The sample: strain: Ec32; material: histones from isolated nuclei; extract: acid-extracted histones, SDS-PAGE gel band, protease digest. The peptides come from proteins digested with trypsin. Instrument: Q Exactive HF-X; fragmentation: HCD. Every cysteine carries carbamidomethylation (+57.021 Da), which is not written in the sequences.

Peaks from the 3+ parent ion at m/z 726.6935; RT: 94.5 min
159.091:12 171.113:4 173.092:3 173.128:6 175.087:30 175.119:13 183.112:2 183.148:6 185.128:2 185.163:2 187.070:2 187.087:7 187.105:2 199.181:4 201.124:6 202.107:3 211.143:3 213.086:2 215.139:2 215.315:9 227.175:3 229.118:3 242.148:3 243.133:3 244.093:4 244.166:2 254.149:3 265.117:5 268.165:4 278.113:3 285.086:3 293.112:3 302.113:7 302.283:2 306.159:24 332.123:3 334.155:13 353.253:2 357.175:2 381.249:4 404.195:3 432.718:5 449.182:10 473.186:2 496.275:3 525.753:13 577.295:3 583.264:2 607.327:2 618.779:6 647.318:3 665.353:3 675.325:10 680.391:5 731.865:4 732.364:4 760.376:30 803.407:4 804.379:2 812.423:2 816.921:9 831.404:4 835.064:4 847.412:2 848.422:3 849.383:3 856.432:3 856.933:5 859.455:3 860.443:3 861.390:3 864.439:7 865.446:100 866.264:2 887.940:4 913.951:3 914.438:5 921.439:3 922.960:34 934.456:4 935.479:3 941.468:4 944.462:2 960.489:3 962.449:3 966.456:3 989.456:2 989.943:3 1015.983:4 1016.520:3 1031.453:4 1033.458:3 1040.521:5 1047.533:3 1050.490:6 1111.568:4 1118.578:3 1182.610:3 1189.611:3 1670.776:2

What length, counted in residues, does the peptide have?
Residues: 18.

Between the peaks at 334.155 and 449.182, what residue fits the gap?
They sit 115.027 apart, and that matches aspartate (D) (residue mass 115.027).

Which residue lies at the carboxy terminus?
Arginine [R].

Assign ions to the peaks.
865.446,y15(2+)
922.960,y16(2+)
760.376,y13(2+)
306.159,a2
334.155,b2
525.753,y8(2+)
175.119,y1
159.091,Imm-W
675.325,y11(2+)
449.182,b3
816.921,y14(2+)
864.439,y6
302.113,WD internal
183.148,PL-CO internal
1050.490,y8
618.779,y10(2+)
432.718,y6(2+)
914.438,y16-NH3(2+)
856.933,y15-NH3(2+)
171.113,LG internal
732.364,y12(2+) 13C
731.865,y12(2+)
381.249,PLGL internal
268.165,PLG internal
199.181,LL-CO internal
244.093,DQ internal
577.295,y15(3+)
211.143,PL internal
227.175,LL internal
1033.458,y8-NH3
856.432,y15-H2O(2+)
913.951,y16-H2O(2+)
607.327,y4
185.128,LA internal
847.412,y6-NH3
583.264,y9(2+)
213.086,DP internal
187.070,AD internal

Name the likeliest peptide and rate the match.
FWDPLGLLADADQERFER
Match confidence: very strong
Also possible: none found